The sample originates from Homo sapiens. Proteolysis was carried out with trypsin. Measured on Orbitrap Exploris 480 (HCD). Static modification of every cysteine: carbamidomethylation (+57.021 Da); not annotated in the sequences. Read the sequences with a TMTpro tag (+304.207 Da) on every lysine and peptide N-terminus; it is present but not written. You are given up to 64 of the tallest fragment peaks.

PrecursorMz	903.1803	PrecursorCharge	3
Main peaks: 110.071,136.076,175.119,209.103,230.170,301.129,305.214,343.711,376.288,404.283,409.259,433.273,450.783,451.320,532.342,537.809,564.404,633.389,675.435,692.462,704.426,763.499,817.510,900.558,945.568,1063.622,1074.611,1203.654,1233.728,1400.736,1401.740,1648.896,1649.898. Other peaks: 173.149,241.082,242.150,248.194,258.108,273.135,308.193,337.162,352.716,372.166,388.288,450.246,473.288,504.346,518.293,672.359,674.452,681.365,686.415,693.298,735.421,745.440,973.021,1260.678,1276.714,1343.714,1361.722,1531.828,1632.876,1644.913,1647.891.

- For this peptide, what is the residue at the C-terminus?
  Lysine, written K.

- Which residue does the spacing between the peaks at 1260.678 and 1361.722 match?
  The residue matching the gap of 101.044 is threonine (T), residue mass 101.048.

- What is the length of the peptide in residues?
  19 residues.

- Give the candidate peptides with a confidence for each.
  QVTALQEEGTLGLYHAQLK
Certainty: confident
Other contenders: -

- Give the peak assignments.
  b4: 704.426
H immonium: 110.071
b5: 817.510
y4: 763.499
y1: 451.320
b1: 433.273
y2: 564.404
y3: 692.462
tag ion: 305.214
y5: 900.558
b3: 633.389
b6: 945.568
b2: 532.342
y5²⁺: 450.783
b7: 1074.611
y6: 1063.622
y3-NH3: 675.435
b8: 1203.654
YH internal: 301.129
HA internal: 209.103
Y immonium: 136.076
y8: 1233.728
QE internal: 258.108
b10: 1361.722
b12: 1531.828
b4-H2O: 686.415
YH-CO internal: 273.135
LQ internal: 242.150
YHA internal: 372.166
a2: 504.346
HAQ internal: 337.162
b9: 1260.678
b10-H2O: 1343.714
y3-H2O: 674.452
b13: 1644.913
b15²⁺: 973.021
HAQL internal: 450.246

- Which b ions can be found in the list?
  b1, b2, b3, b4, b5, b6, b7, b8, b9, b10, b12, b13 and b15.

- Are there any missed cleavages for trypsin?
  None present.

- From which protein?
  Golgin subfamily B member 1 (GOLGB1, Q14789), residues 2617 to 2635.